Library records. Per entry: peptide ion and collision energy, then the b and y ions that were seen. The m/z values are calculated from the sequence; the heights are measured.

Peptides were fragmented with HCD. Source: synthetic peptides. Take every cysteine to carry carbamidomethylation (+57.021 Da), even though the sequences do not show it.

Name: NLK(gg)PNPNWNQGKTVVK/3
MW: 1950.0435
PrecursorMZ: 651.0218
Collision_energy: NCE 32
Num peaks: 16
147.113 55 y1
173.128 10 y3^2
228.134 16 b2
246.181 24 y2
446.297 10 y4
470.272 100 b3
587.322 16 y10^2
631.414 23 y6
635.849 86 y11^2
692.870 17 y12^2
741.397 92 y13^2
853.442 12 b14^2
862.466 29 y14^2
873.515 31 y8
1059.595 17 y9
1270.690 45 y11

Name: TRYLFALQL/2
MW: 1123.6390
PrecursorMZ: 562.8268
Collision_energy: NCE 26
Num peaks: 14
132.102 8 y1
258.156 2 b2
260.160 23 y2
373.245 4 y3
376.708 16 b6^2
433.250 18 b7^2
444.282 1 y4
497.279 4 b8^2
534.303 10 b4
591.350 1 y5
681.372 22 b5
752.409 100 b6
865.493 93 b7
993.552 21 b8

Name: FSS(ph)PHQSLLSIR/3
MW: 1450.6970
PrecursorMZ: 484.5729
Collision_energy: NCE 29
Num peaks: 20
175.119 40 y1
235.108 26 b2
244.663 8 y4^2
288.203 12 y2
318.613 9 b5^2
375.235 87 y3
382.642 10 b6^2
402.106 9 b3
426.158 9 b7^2
477.280 47 y8^2
488.319 100 y4
525.806 87 y9^2
601.403 31 y5
609.306 37 y10^2
636.218 10 b5
652.822 20 y11^2
688.435 85 y6
816.494 94 y7
851.308 6 b7
953.553 32 y8

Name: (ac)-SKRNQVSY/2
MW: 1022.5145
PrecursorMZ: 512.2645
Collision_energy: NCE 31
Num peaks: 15
182.081 57 y1
264.648 4 b4^2
269.113 100 y2
328.677 9 b5^2
368.182 4 y3
378.212 48 b6^2
414.246 8 b3
421.728 44 b7^2
447.743 9 y7^2
528.289 8 b4
656.347 23 b5
755.416 48 b6
766.384 8 y6
842.448 9 b7
894.479 2 y7

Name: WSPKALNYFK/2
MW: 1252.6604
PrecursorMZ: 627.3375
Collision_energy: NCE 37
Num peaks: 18
147.113 49 y1
274.119 19 b2
294.181 47 y2
442.255 21 y7^2
457.245 19 y3
490.782 55 y8^2
534.298 20 y9^2
570.303 3 b5
571.287 32 y4
683.388 2 b6
684.372 30 y5
755.409 100 y6
797.430 8 b7
883.504 38 y7
960.494 4 b8
980.556 50 y8
1067.588 10 y9
1107.562 1 b9

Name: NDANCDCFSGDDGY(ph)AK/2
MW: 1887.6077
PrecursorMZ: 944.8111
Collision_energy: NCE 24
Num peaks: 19
218.150 40 y2
230.077 51 b2
301.114 19 b3
415.157 13 b4
461.180 14 y3
518.201 40 y4
575.188 20 b5
633.228 14 y5
690.215 15 b6
748.255 14 y6
794.758 58 y13^2
805.276 55 y7
830.276 82 y14^2
892.308 100 y8
1039.377 41 y9
1199.407 20 y10
1314.434 63 y11
1474.465 43 y12
1588.508 17 y13

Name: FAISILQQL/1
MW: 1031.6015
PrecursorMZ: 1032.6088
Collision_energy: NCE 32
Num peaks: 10
132.102 7 y1
219.113 67 b2
260.160 40 y2
332.197 60 b3
388.219 11 y3
419.229 100 b4
501.303 9 y4
532.313 53 b5
645.397 9 b6
773.456 7 b7

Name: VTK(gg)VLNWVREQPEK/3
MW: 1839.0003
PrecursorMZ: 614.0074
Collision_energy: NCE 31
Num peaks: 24
147.113 16 y1
201.123 18 b2
276.155 2 y2
373.208 27 y3
393.709 1 y6^2
443.261 13 b3
501.267 2 y4
536.283 6 y8^2
542.330 4 b4
593.304 21 y9^2
649.846 58 y10^2
655.414 2 b5
670.378 3 b10^2
699.380 100 y11^2
734.407 4 b11^2
786.410 7 y6
820.449 82 y12^2
847.455 2 b13^2
870.973 58 y13^2
885.479 6 y7
1071.558 5 y8
1185.601 8 y9
1298.685 5 y10
1397.754 2 y11

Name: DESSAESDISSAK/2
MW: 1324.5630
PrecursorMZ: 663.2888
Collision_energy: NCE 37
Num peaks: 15
147.113 12 y1
218.150 12 y2
245.077 100 b2
305.182 28 y3
332.109 21 b3
392.214 64 y4
419.141 3 b4
490.178 8 b5
505.298 34 y5
620.325 16 y6
707.357 56 y7
836.400 46 y8
907.437 40 y9
994.469 28 y10
1081.501 33 y11

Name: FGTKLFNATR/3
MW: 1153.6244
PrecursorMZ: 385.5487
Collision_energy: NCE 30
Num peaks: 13
175.119 18 y1
205.097 11 b2
276.167 17 y2
347.204 40 y3
425.251 29 y7^2
461.247 52 y4
475.775 10 y8^2
504.285 39 y9^2
547.324 10 b5
608.315 100 y5
694.392 3 b6
721.399 94 y6
849.494 10 y7

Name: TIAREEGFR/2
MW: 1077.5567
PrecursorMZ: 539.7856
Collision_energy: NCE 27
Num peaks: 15
175.119 78 y1
215.139 55 b2
286.176 7 b3
379.209 100 y3
432.720 16 y7^2
442.277 16 b4
452.730 4 b8^2
489.262 9 y8^2
508.251 61 y4
571.320 45 b5
637.294 30 y5
700.362 84 b6
757.384 19 b7
864.432 7 y7
904.452 64 b8

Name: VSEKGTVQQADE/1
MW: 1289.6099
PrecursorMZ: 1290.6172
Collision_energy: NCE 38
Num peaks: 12
148.060 21 y1
187.108 39 b2
263.087 32 y2
316.150 20 b3
334.124 10 y3
444.245 35 b4
462.183 11 y4
501.267 86 b5
602.314 100 b6
701.383 41 b7
829.441 18 b8
975.474 11 y9

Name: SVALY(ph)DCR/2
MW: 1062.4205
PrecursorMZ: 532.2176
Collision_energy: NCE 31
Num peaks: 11
175.119 5 y1
187.108 46 b2
258.145 25 b3
335.150 43 y2
371.229 1 b4
403.649 28 y5^2
439.167 28 y6^2
450.177 10 y3
693.206 65 y4
806.290 39 y5
877.327 100 y6